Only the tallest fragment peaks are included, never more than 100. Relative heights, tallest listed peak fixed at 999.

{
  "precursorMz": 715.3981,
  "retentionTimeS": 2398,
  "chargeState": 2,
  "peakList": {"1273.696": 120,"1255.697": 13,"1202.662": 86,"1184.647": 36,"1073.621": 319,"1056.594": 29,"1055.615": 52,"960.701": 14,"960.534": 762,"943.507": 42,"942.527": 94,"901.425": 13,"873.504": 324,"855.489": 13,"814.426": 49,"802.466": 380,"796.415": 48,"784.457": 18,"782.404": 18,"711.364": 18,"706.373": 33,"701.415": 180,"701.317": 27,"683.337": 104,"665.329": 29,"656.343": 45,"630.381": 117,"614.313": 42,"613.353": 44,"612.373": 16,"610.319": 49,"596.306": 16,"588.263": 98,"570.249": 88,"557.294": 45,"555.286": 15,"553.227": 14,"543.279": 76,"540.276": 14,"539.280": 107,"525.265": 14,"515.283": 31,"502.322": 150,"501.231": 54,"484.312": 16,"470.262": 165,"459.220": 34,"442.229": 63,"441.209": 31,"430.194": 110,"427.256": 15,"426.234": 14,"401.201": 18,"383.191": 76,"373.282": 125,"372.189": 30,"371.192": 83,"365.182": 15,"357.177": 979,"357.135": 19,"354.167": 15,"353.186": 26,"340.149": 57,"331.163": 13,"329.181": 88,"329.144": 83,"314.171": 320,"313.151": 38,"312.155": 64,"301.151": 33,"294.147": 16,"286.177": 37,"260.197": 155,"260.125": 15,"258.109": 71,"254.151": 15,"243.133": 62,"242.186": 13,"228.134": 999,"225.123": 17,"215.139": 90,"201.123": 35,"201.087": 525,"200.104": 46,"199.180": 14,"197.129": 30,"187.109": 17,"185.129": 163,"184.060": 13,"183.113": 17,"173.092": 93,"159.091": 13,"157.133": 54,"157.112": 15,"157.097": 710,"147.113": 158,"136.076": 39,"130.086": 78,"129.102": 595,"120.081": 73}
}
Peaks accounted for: a1 = 129.102 | y1-NH3 = 130.086 | y1 = 147.113 | b1 = 157.097 | AT internal = 173.092 | LS-H2O internal = 183.113 | AQ internal = 200.104 | AE internal = 201.087 | LS internal = 201.123 | EL-CO internal = 215.139 | EL-H2O internal = 225.123 | b2 = 228.134 | y2-H2O = 242.186 | EL internal = 243.133 | QE internal = 258.109 | SAT internal = 260.125 | y2 = 260.197 | TAQ internal = 301.151 | AEL internal = 314.171 | AQE internal = 329.144 | a3 = 329.181 | SATA internal = 331.163 | b3 = 357.177 | QEI internal = 371.192 | ATAQ internal = 372.189 | y3 = 373.282 | AELS internal = 401.201 | TAQE internal = 430.194 | AQEI internal = 442.229 | b4 = 470.262 | y4-H2O = 484.312 | y4 = 502.322 | b5-H2O = 539.280 | b5 = 557.294 | b6-H2O = 610.319 | y5-H2O = 612.373 | y5-NH3 = 613.353 | y5 = 630.381 | y6 = 701.415 | b7-H2O = 711.364 | b8-H2O = 782.404 | y7-H2O = 784.457 | y7 = 802.466 | y8-H2O = 855.489 | y8 = 873.504 | y9-H2O = 942.527 | y9-NH3 = 943.507 | y9 = 960.534 | y10-H2O = 1055.615 | y10-NH3 = 1056.594 | y10 = 1073.621 | y11-H2O = 1184.647 | y11 = 1202.662 | y12-H2O = 1255.697 | y12 = 1273.696
Interpretation: [+43.0058]-IAELSATAQEIIK
ID confidence: strong, 90%
Molecular formula: C62H108N16O22 | Bonds covered: 12 of 12 | Species: Homo sapiens | Order taken from the database: none

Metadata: The sample comes from Homo sapiens. Recorded for this sample: material: serum; clinical group: HLA-conferred type 1 diabetes risk. Proteins were cut into peptides with trypsin. Instrument: Q Exactive HF, HCD.